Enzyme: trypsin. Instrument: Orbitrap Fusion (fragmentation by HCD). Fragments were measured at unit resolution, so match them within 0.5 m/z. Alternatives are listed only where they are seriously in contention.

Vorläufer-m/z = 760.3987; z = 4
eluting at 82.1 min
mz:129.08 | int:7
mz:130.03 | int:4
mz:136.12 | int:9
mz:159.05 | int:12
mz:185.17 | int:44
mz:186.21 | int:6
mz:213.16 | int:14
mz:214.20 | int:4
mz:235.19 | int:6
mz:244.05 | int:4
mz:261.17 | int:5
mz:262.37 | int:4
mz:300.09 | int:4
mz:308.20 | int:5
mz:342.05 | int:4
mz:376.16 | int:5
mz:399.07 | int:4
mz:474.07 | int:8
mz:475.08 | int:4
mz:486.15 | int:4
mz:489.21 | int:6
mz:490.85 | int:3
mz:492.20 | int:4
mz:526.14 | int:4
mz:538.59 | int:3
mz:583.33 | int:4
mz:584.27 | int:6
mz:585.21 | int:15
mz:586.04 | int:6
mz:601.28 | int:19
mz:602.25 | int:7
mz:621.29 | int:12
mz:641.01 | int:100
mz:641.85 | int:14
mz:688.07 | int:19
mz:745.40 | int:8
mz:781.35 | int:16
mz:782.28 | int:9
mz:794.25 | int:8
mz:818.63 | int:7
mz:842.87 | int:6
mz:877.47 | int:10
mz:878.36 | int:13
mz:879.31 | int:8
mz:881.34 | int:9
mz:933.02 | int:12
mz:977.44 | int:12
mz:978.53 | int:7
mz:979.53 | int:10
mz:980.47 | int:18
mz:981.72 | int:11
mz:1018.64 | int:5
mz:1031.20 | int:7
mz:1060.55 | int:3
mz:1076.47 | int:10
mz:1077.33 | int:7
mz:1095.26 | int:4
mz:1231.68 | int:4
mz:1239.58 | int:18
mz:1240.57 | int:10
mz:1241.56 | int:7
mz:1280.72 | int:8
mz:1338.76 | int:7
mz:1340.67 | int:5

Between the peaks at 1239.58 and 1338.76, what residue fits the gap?
That is a gap of 99.18, so it matches valine (V) (residue mass 99.07).

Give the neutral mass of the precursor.
Evaluating 4 × (m/z − 1.00728) gives 3037.566 Da.

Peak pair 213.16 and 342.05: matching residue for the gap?
Taking the difference yields 128.89, in agreement with glutamate (E), residue mass 129.04.

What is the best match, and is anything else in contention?
LVEGILHAPENGWGNLVYVVNYPKDNK [99%]

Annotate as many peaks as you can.
y2	261.17
y3	376.16
y5	601.28
y7	878.36
y8	977.44
y8++	489.21
y9	1076.47
y10	1239.58
y11	1338.76
b2	213.16
b3	342.05
b4	399.07
b15++	794.25
y1-H2O	129.08
y2-NH3	244.05
y4-H2O	486.15
y5-H2O	583.33
y5-NH3	584.27
a2	185.17
y17-H2O++ or b18++	981.72
imm. Y	136.12
imm. W	159.05
y5 iso1	602.25
y7 iso1	879.31
y8 iso1	978.53
y9 iso1	1077.33
y10 iso1	1240.57